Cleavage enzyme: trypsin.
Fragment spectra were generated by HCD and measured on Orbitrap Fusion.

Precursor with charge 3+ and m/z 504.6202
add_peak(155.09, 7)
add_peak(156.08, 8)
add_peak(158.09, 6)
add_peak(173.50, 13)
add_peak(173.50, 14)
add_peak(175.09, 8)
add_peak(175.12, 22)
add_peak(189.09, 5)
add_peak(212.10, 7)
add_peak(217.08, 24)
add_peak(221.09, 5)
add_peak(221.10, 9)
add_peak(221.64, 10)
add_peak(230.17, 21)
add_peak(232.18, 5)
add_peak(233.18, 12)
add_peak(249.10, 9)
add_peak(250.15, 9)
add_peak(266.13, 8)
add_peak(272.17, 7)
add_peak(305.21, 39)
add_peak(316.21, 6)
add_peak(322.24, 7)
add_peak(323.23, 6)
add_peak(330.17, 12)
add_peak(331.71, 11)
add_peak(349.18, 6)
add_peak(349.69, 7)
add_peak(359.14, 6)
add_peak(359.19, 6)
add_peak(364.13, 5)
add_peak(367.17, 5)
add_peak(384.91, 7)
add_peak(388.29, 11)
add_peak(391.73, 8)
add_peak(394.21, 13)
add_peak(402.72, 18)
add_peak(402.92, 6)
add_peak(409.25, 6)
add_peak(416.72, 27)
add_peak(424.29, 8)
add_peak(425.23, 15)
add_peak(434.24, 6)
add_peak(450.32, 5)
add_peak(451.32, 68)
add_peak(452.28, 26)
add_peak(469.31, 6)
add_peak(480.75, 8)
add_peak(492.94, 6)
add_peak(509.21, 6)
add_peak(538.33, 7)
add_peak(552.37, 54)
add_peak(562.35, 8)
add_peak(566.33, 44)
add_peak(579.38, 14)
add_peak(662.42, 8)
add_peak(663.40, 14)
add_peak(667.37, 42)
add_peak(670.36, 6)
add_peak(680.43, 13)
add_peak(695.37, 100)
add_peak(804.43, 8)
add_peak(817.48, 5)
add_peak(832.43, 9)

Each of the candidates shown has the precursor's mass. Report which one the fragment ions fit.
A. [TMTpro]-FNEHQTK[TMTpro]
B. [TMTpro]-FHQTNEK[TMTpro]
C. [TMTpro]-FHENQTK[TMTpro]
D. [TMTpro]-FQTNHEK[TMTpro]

[TMTpro]-FNEHQTK[TMTpro], listed as A.

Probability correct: 99%
Marked peaks: [(266.13, "internal HQ"), (305.21, "intact tag"), (331.71, "y3-H2O^2"), (367.17, "internal HQT"), (409.25, "y4^2"), (416.72, "b4^2"), (424.29, "a1"), (451.32, "y1"), (452.28, "b1"), (480.75, "b5^2"), (509.21, "internal NEHQ"), (538.33, "a2"), (552.37, "y2"), (566.33, "b2"), (662.42, "y3-H2O"), (663.40, "y3-NH3"), (667.37, "a3"), (680.43, "y3"), (695.37, "b3"), (804.43, "a4"), (817.48, "y4"), (832.43, "b4")]